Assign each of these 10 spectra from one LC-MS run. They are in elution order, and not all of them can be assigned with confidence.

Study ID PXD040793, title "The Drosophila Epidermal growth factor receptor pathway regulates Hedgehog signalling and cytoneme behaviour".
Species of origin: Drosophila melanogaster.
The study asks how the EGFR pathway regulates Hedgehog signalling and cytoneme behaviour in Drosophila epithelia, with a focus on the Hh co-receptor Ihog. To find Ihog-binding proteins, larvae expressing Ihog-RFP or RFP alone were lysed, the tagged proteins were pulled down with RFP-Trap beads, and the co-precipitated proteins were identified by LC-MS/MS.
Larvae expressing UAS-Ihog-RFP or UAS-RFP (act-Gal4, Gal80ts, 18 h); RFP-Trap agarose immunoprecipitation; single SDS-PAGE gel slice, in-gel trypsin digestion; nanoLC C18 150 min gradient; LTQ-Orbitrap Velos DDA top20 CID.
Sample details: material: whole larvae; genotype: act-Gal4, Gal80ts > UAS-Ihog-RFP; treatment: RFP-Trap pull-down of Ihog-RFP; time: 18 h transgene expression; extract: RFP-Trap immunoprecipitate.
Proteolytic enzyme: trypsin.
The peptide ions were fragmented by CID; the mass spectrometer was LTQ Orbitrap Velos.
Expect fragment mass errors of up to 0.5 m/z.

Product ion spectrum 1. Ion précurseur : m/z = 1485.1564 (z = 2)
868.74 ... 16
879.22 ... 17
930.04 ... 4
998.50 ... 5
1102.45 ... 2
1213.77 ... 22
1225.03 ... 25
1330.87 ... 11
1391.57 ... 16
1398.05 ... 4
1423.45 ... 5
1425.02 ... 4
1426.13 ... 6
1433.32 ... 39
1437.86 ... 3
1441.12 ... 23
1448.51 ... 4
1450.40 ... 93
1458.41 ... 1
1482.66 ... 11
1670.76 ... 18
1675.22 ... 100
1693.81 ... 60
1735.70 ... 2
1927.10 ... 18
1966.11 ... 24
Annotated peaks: -
Possible sequences: not identified
Neutral mass: 2968.298 Da

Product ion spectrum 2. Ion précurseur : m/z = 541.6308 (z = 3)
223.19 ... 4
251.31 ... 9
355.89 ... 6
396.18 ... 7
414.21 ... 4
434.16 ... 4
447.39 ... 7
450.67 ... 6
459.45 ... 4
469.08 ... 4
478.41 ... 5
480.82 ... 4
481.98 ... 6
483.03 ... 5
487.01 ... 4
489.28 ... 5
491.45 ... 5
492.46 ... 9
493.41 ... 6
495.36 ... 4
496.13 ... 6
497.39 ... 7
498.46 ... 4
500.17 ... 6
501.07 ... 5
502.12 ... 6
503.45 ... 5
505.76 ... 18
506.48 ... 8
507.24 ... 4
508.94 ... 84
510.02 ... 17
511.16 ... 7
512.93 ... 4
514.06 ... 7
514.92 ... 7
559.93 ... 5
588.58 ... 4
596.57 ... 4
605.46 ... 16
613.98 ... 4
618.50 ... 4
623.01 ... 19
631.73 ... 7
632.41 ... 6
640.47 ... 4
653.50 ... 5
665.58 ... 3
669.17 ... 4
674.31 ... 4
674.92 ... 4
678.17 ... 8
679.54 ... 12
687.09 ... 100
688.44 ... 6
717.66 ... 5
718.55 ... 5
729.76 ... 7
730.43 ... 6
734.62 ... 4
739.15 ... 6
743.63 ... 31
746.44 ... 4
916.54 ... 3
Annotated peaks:
- 916.54: y10
- 605.46: y12++
- 687.09: y13++
- 743.63: y14++
- 251.31: b2
- 414.21: b3
- 623.01: b12-H2O++
- 679.54: b13-H2O++
- 223.19: a2
- 678.17: y13-H2O++ or y13-NH3++
Possible sequences:
1) HLYHRSPAGVGSITK (0.99)
Matched intensity: 35%
Taxon: Drosophila melanogaster
Neutral mass: 1621.871 Da
Residues whose order the peaks leave open: H4-R5, S6-K15

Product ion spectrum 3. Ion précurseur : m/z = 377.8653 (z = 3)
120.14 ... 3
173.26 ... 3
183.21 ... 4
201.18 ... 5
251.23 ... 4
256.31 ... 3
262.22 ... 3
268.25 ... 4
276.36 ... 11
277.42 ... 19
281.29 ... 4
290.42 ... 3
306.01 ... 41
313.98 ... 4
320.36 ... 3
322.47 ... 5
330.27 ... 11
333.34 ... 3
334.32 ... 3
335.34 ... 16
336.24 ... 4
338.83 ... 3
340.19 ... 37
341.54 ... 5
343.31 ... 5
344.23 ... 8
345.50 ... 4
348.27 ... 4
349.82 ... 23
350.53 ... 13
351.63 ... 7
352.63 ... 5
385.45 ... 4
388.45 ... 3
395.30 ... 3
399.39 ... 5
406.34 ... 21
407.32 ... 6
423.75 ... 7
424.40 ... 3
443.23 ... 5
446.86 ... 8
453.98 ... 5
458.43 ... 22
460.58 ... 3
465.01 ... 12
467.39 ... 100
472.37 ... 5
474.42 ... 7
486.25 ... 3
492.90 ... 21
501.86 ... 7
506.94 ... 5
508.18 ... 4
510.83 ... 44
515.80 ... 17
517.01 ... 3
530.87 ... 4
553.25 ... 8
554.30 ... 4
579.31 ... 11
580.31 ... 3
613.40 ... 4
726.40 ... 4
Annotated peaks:
- 335.34: y3
- 406.34: y4
- 553.25: y5
- 277.42: y5++
- 579.31: b6
- 726.40: b7
- 120.14: immonium F
- 407.32: y4 isotope
- 554.30: y5 isotope
- 580.31: b6 isotope
Possible sequences:
1) ALHEGAFASTK (0.95)
Matched intensity: 15%
Taxon: Drosophila melanogaster
Neutral mass: 1130.574 Da
Residues whose order the peaks leave open: A1-A6, S9-K11

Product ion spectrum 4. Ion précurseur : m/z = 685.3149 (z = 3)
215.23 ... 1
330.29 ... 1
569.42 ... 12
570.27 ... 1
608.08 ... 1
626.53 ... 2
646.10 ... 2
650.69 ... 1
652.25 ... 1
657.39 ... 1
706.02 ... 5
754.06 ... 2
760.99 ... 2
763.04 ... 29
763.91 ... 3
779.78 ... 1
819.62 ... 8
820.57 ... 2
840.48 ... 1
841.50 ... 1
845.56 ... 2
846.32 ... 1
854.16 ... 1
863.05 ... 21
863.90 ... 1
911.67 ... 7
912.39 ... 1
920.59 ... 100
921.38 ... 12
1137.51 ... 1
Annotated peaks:
- 569.42: y9++
- 706.02: y12++
- 763.04: y13++
- 819.62: y14++
- 863.05: y15++
- 920.59: y16++
- 911.67: y16-H2O++
Possible sequences:
1) TLDSINASDGPDRDVYC(cam)R (0.90)
Matched intensity: 81%
Taxon: Drosophila melanogaster
Neutral mass: 2052.923 Da
Residues whose order the peaks leave open: T1-L2, A7-D9, G10-R18

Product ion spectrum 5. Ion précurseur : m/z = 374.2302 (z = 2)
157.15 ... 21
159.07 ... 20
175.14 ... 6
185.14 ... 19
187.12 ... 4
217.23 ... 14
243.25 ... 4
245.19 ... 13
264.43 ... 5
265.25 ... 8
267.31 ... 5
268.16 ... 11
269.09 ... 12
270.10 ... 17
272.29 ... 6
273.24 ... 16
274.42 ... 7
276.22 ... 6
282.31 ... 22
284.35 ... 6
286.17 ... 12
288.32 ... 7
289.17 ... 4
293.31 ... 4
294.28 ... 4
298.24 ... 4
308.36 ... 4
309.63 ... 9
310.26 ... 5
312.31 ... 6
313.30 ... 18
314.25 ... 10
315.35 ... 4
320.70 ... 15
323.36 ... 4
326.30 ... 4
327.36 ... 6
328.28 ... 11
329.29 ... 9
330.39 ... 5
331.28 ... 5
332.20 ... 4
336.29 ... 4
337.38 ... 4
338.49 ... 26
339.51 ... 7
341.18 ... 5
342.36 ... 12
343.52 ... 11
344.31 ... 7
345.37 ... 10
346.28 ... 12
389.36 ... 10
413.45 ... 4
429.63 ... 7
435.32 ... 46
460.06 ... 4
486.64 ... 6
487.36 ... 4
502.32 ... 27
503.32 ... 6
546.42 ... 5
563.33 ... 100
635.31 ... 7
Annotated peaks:
- 175.14: y1
- 345.37: y3
- 563.33: y5
- 282.31: y5++
- 185.14: b2
- 502.32: b5
- 328.28: y3-NH3
- 157.15: a2 or y1-H2O
- 503.32: b5 isotope
Possible sequences:
1) ALFAVAR (0.85)
Matched intensity: 32%
Taxon: Drosophila melanogaster
Neutral mass: 746.446 Da
Residues whose order the peaks leave open: A1-L2, F3-A4

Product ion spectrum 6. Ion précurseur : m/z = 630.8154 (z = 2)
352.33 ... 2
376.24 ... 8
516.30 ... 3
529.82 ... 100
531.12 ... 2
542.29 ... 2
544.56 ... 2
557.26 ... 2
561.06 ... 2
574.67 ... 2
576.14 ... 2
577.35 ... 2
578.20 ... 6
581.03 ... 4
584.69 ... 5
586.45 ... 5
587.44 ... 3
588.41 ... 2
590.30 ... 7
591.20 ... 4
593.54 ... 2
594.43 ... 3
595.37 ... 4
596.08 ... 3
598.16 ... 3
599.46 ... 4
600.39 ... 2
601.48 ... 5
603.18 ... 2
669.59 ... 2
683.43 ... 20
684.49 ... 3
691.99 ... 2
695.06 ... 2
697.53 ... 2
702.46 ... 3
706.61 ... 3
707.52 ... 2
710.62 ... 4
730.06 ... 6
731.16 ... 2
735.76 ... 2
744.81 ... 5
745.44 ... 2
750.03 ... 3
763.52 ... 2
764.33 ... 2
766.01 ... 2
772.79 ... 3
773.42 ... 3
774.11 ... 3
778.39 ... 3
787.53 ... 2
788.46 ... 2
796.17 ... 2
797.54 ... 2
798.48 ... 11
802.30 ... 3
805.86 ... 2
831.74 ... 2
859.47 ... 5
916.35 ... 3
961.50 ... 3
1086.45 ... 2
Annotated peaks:
- 586.45: y5
- 683.43: y6
- 798.48: y7
- 961.50: y8
- 529.82: y9++
- 578.20: b5
- 916.35: b8
- 1086.45: b10
- 684.49: y6 isotope
Possible sequences:
1) SDPYDPLQGIR (0.99)
Matched intensity: 49%
Taxon: Drosophila melanogaster
Neutral mass: 1259.616 Da
Residues whose order the peaks leave open: S1-D2, L7-Q8, G9-I10

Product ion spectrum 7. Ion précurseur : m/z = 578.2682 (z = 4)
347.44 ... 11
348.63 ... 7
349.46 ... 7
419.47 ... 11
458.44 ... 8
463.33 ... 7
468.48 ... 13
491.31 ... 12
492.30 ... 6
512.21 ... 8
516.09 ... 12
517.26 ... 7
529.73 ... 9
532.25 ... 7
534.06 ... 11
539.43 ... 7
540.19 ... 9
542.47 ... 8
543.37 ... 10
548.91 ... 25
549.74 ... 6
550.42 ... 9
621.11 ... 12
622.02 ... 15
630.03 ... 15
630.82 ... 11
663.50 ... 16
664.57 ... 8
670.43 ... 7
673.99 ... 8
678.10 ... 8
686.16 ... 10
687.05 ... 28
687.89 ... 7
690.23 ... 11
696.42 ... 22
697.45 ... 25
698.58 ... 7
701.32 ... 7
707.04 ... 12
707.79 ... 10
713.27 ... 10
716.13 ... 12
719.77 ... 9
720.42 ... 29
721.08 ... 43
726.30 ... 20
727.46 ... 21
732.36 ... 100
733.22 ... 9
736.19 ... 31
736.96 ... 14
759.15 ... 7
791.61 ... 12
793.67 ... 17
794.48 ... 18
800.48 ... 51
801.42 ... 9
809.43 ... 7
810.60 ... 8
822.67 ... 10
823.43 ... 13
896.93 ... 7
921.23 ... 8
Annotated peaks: -
Possible sequences: no confident match
Neutral mass: 2309.044 Da

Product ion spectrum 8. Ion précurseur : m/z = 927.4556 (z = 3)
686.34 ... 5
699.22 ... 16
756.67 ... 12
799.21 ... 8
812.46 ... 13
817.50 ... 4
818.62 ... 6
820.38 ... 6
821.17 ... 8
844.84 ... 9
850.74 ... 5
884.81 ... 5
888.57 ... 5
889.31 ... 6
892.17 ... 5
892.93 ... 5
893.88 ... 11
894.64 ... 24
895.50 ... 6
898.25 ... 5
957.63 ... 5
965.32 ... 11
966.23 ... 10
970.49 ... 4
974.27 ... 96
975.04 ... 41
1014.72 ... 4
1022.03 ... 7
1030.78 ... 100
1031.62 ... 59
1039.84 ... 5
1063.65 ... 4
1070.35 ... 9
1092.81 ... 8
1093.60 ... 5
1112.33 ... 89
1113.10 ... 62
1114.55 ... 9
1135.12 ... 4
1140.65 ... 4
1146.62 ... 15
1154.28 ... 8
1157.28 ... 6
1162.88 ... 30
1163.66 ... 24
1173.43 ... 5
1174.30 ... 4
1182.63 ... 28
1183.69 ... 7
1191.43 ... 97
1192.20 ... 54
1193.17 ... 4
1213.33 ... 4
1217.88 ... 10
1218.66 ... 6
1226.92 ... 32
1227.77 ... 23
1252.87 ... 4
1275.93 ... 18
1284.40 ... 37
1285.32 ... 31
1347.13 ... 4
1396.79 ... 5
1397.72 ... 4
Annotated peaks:
- 970.49: y8
- 1396.79: y12
- 699.22: y12++
- 756.67: y13++
- 820.38: y14++
- 893.88: y15++
- 974.27: y16++
- 1030.78: y17++
- 1112.33: y18++
- 1162.88: y19++
- 1191.43: y20++
- 1226.92: y21++
- 1284.40: y22++
- 1397.72: y12 isotope
Possible sequences:
1) VNDAGTYIC(cam)FQDNGVRPALEHYIK (0.99)
Matched intensity: 47%
Taxon: Drosophila melanogaster
Neutral mass: 2779.345 Da
Residues whose order the peaks leave open: V1-N2, N13-R16, P17-K24

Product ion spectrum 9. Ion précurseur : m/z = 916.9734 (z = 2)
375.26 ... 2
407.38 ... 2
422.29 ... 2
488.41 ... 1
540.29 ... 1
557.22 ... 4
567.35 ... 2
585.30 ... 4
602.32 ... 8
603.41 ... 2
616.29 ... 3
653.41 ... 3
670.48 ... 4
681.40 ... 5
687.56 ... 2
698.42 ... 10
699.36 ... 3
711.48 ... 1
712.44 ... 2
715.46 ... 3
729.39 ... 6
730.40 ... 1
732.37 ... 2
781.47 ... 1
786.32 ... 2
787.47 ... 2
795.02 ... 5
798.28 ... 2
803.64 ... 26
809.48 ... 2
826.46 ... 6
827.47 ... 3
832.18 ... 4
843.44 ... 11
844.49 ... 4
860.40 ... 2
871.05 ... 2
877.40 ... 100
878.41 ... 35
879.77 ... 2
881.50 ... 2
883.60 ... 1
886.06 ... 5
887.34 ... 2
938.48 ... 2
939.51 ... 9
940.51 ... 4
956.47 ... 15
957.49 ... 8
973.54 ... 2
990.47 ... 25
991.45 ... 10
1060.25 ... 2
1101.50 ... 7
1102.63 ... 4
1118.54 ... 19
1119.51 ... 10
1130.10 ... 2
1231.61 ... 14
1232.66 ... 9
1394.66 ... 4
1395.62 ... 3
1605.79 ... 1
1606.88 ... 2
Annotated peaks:
- 715.46: y6
- 843.44: y7
- 956.47: y8
- 795.02: y14++
- 877.40: b8
- 990.47: b9
- 1118.54: b10
- 698.42: y6-NH3
- 826.46: y7-NH3
- 939.51: y8-NH3
- 1101.50: b10-NH3
- 699.36: y6-NH3 isotope
- 827.47: y7-NH3 isotope
- 844.49: y7 isotope
- 878.41: b8 isotope
- 940.51: y8-NH3 isotope
- 957.49: y8 isotope
- 991.45: b9 isotope
- 1102.63: b10-NH3 isotope
- 1119.51: b10 isotope
Possible sequences:
1) FPDATETDLQELVAKR (0.70)
Neutral mass: 1831.932 Da

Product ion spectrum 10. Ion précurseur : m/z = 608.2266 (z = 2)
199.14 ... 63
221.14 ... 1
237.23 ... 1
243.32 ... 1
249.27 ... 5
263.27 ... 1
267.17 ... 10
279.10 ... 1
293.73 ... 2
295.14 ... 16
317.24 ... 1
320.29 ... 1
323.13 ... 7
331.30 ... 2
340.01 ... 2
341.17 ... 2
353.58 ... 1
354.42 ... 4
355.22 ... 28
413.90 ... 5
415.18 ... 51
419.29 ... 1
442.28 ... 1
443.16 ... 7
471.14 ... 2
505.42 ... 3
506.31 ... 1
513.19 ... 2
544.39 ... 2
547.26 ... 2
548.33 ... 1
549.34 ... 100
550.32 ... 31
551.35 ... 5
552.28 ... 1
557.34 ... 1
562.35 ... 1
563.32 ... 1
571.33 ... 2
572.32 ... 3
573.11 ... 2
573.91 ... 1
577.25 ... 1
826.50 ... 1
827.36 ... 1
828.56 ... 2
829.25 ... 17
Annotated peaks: -
Possible sequences: no reliable match
Neutral mass: 1214.439 Da